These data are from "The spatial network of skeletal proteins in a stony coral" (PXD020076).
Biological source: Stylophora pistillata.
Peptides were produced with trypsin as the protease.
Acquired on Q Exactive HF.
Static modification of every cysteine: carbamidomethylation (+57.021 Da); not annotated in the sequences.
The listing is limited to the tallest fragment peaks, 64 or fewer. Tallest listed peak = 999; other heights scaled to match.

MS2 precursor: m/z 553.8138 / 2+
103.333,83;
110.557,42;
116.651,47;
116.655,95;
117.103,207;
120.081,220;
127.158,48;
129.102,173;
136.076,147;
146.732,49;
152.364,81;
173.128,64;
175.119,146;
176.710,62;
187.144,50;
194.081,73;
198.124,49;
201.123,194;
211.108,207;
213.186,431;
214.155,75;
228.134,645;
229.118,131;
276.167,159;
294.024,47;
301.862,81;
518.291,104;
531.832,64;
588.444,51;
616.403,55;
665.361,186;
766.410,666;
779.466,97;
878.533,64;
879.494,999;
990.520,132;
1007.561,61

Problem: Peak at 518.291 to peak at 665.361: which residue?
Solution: The step is 147.070; phenylalanine (F) has residue mass 147.068 and matches it.

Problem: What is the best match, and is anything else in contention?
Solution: VQITFLETR
ID confidence: confident, 99%
Also possible: none

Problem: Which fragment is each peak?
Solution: imm(F) at 120.081, y_1 at 175.119, b_2-NH3 at 211.108, b_2 at 228.134, y_2 at 276.167, y_4 at 518.291, y_5 at 665.361, y_6 at 766.410, y_7 at 879.494, y_8-NH3 at 990.520, y_8 at 1007.561